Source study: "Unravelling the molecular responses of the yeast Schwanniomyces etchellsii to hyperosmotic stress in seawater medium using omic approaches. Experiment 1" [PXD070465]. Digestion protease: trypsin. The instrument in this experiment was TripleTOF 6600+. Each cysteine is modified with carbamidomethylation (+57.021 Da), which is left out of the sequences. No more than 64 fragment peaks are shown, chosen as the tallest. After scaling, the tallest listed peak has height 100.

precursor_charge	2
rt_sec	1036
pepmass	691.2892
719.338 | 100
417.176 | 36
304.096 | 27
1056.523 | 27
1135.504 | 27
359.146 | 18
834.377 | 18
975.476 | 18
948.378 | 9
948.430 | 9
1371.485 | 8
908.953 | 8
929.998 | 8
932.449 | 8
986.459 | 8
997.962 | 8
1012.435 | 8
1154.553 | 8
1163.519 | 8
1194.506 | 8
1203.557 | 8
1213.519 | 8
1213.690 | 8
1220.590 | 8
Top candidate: DMGMLDPSTSDGR, fairly confident, 90%
Modifications: none
Calculated monoisotopic mass: 1380.5650 Da
Bond coverage: 4 of 12
Observed mass: 1380.564 Da
Interpreted peaks: y7 (719.338) | y11 (1135.504) | b3 +DMG (304.096) | b9 (948.378) | y4-NH3 (417.176)